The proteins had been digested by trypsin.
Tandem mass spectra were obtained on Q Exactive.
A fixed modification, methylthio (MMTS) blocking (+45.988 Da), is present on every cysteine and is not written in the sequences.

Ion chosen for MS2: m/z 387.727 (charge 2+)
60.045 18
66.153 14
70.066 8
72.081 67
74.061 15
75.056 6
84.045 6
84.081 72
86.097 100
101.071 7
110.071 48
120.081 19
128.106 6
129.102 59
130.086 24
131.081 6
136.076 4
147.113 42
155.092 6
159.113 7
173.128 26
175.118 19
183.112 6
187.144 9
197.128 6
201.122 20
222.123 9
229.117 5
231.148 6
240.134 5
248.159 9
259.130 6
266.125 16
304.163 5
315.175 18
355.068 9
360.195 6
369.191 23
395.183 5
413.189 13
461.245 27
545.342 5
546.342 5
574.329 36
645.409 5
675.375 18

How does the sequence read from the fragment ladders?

Charge 2+ and m/z 387.727 put the neutral mass of the precursor at 773.439 Da.

Beginning at water plus a proton (19.018), read the y ions from the C-terminus:
y1 175.118: +156.100 = R
y3 360.195: +185.077 = a gap consistent with A + N, or G + Q
y4 461.245: +101.050 = T
y5 574.329: +113.084 = L/I
y6 675.375: +101.046 = T
Delta (MH+ - last y): 99.07 = V

These singly charged ions give only part of the sequence: VTLT{185.077}R. Each L may be isoleucine.

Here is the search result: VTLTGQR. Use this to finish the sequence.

GQ weighs 185.080, for the gap of 185.077.
Peptide mass: 773.440 Da (calculated).

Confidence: 0.98
Annotated peaks: {"72.081": "imm V", "74.061": "imm T", "84.045": "imm Q-NH3", "86.097": "imm L/I", "101.071": "imm Q", "173.128": "a2+", "175.118": "y1+", "183.112": "b2-H2O+", "201.122": "b2+", "222.123": "y4-H2O++", "360.195": "y3+", "461.245": "y4+", "574.329": "y5+", "675.375": "y6+"}